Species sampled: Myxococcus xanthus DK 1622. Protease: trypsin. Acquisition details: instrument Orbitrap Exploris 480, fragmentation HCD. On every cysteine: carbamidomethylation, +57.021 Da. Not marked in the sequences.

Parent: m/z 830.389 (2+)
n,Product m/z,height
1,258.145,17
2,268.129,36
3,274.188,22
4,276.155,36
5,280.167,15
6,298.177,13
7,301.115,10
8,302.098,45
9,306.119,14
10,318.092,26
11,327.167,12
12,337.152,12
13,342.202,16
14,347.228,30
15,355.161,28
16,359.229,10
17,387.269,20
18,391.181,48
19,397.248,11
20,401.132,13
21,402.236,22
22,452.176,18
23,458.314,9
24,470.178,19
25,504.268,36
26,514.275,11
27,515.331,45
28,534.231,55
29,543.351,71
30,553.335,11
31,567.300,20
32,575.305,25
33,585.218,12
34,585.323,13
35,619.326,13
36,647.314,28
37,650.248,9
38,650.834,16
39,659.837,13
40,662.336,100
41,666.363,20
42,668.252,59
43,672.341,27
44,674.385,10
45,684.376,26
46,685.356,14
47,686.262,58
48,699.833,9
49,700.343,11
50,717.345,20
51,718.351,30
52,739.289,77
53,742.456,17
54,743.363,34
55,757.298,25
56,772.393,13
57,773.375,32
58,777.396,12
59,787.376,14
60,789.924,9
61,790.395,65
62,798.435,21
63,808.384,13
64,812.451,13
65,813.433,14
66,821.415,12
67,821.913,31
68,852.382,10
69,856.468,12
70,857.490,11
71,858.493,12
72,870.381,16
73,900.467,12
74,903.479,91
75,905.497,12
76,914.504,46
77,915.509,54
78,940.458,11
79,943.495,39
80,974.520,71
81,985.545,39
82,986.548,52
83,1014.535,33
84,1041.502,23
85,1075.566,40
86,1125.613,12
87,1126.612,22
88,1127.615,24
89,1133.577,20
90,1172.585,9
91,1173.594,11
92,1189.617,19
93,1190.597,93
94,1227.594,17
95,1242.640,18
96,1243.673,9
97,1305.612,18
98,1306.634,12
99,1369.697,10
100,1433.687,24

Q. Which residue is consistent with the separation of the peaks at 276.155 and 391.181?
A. A gap of 115.026 fits aspartate (D), residue mass 115.027.

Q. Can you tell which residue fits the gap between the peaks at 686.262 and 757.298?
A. Gap of 71.036 observed, consistent with residue mass 71.037 for alanine (A).

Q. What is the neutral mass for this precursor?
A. Taking the proton mass 1.00728 off the m/z and then multiplying by 2 gives 1658.763 Da.

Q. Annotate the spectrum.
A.
276.16 y2+
391.18 y3+
504.27 y4+
575.31 y5+
662.34 y6+
790.40 y7+
903.48 y8+
974.52 y9+
1075.57 y10+
1190.60 y11+
1305.61 y12+
268.13 b3+
355.16 b4+
585.22 b6+
686.26 b7+
757.30 b8+
870.38 b9+
258.15 y2-H2O+
772.39 y7-H2O+
773.38 y7-NH3+
1172.59 y11-H2O+
337.15 b4-H2O+
452.18 b5-H2O+
668.25 b7-H2O+
739.29 b8-H2O+
852.38 b9-H2O+
327.17 a4+
318.09 SDD internal
1173.59 y11-H2O+ 13C

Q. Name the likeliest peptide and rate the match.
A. [-17.0265]-QGVSDDTALQSALDEK
Certainty: 0.99
Likely co-fragmented peptide: LLDQGM[+15.9949]AGDNIGALVR, 2+, precursor 829.93. Ions: y2+ 274.19, b3+ 342.20, y3+ 387.27, y5+ 515.33, y7+ 742.46, y8+ 857.49, y9+ 914.50, y10+ 985.55